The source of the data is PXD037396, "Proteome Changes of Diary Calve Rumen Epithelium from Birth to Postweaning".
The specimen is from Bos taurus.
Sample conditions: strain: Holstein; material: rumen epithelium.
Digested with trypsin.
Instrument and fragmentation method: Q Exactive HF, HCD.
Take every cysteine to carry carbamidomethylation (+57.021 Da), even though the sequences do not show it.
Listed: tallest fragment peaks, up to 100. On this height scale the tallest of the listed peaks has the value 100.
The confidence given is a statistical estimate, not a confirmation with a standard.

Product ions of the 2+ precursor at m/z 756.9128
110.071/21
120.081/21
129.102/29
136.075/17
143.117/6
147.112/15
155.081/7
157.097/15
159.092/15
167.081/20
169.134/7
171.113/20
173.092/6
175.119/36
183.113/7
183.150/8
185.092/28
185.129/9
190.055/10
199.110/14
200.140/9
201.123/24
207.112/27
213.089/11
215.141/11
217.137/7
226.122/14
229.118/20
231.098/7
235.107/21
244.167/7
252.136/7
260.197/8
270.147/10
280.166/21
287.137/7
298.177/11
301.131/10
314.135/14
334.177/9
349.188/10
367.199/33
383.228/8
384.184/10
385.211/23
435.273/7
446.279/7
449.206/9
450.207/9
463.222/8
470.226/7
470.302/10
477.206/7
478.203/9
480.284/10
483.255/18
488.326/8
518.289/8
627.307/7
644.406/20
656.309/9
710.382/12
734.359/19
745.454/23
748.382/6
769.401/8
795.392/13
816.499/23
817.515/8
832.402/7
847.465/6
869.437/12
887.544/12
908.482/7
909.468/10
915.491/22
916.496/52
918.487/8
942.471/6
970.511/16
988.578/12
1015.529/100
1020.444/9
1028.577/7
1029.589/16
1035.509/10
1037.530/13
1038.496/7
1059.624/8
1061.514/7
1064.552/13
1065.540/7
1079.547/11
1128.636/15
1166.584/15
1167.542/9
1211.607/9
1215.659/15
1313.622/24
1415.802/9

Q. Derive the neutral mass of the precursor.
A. With 1.00728 as the proton mass, (m/z − 1.00728) × 2 = 1511.811 Da.

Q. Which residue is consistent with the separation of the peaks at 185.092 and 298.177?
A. Subtraction gives 113.085, which matches the residue mass of leucine or isoleucine (L/I) (113.084).

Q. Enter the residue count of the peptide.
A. 14 residues.

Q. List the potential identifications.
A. PSLSLPAITDEEIK, probability 0.99

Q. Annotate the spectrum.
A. y1-H2O+ at 129.10, y1+ at 147.11, a2+ at 157.10, b2-H2O+ at 167.08, b2+ at 185.09, y2+ at 260.20, b3-H2O+ at 280.17, b3+ at 298.18, b4-H2O+ at 367.20, internal-PAIT at 383.23, b4+ at 385.21, b5-H2O+ at 480.28, y4+ at 518.29, y6+ at 734.36, y8+ at 918.49, y9+ at 1015.53, y10+ at 1128.64, y11+ at 1215.66

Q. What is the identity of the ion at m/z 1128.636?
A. Ion: y10+. m/z: 1128.636. Corresponds to the last 10 residues (LPAITDEEIK), charge 1+.

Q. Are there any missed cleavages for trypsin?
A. It has none.

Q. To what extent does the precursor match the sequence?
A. The theoretical m/z is 756.9114, which gives an error of +1.8 ppm.